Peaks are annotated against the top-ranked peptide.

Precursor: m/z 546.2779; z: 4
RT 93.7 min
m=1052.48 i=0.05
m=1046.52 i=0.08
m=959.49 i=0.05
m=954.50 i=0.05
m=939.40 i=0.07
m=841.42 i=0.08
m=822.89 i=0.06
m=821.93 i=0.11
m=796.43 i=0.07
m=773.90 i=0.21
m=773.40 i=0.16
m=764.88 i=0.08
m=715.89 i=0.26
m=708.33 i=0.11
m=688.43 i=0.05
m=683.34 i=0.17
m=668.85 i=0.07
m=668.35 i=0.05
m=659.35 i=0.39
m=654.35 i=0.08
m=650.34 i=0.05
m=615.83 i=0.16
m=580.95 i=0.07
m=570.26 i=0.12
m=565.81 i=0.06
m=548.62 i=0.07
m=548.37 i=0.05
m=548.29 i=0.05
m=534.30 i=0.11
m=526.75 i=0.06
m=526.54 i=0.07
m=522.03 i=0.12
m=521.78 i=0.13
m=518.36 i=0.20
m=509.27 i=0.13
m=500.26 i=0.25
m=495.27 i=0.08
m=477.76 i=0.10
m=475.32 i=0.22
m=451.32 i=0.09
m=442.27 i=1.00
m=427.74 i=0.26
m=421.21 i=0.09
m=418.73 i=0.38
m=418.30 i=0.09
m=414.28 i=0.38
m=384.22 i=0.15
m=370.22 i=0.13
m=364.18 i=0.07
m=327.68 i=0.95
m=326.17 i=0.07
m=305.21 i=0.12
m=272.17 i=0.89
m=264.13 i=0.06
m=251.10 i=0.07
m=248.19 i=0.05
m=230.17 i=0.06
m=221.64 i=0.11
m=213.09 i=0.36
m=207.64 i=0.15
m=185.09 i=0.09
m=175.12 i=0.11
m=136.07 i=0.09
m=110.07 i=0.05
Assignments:
- y1 +R, 175.12
- y2 +P, 272.17
- y8, 939.40
- y9 +L, 1052.48
- y9^2, 526.75
- y12^2 +SYI, 708.33
- y13^2 +I, 764.88
- y15^3 +PD, 580.95
- b1 +(tmtpro)-H, 442.27
- b1^2, 221.64
- b3 +PD, 654.35
- b3^2, 327.68
- b4^2 +I, 384.22
- b5^2 +S, 427.74
- b6^2 +Y, 509.27
- b7^2 +I, 565.81
- y8-H3PO4, 841.42
- y8-H3PO4^2, 421.21
- y9-H3PO4, 954.50
- y9-H3PO4^2, 477.76
- y10-H3PO4^2, 534.30
- y11-H3PO4^2, 615.83
- y12-H3PO4^2, 659.35
- y13-H3PO4^2, 715.89
- y14-H3PO4^2, 773.40
- y15-H3PO4^2, 821.93
- b5-H2O^2, 418.73
- b6-H2O^2, 500.26
- a1, 414.28
- parent-H3PO4^4, 521.78
- int PD-CO, 185.09
- int PD, 213.09
- int SY, 251.10
- int PDI, 326.17
- int ISY, 364.18
- immonium H, 110.07
- immonium Y, 136.07
- tag ion, 305.21
- parent-H3PO4^4 13C, 522.03
- y14-H3PO4^2 13C, 773.90
Proposed sequence: (tmtpro)-HPDISYILGTEGRS(ph)PR (95%)
Modified residues: a TMTpro tag on the N-terminus and phosphorylation on S14
Calculated mass: 2181.0904 Da
Intensity explained: 79%
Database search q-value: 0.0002
Residues whose order the peaks leave open: P2-D3, G9-S14

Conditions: Recorded for this sample: fraction: 5. Protease for the digest: trypsin. Frag. method: HCD.